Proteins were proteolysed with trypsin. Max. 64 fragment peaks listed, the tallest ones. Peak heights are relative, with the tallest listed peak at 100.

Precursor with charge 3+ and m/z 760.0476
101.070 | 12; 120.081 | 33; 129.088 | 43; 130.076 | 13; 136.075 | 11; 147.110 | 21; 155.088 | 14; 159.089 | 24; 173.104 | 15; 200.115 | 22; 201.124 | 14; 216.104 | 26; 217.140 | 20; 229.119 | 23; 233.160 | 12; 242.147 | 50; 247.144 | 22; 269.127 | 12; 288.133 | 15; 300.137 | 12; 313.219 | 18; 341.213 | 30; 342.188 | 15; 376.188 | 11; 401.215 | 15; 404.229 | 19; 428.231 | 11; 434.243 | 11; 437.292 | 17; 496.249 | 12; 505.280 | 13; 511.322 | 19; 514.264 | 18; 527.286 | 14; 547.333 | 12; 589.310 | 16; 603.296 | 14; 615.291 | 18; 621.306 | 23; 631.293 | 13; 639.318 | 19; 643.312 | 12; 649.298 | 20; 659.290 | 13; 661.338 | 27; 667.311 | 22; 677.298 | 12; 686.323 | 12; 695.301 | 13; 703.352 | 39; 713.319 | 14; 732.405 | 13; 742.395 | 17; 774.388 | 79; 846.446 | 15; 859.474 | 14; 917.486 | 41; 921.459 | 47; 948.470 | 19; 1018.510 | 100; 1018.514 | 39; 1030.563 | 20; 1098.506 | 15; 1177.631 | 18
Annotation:
1018.510: y9
774.388: y7
921.459: y8
703.352: y6
120.081: immonium F
661.338: b7
159.089: immonium W
147.110: y1
404.229: y3
514.264: b6
615.291: y11-H2O++
742.395: b8-H2O
589.310: y5
859.474: b9
201.124: y2-NH3
496.249: b6-H2O
269.127: b4-H2O
686.323: y6-NH3
101.070: a2
Potential peptides: {"AGASQVFVVTADNPFANNAWAK": "90%"}
Molecular formula: C103H152N28O31
Calculated mass: 2277.1178 Da
Error: +1.4 ppm
Precursor neutral mass: 2277.121 Da
Stretches of unproven order: A1-V6, T10-N13, N18-A19, W20-A21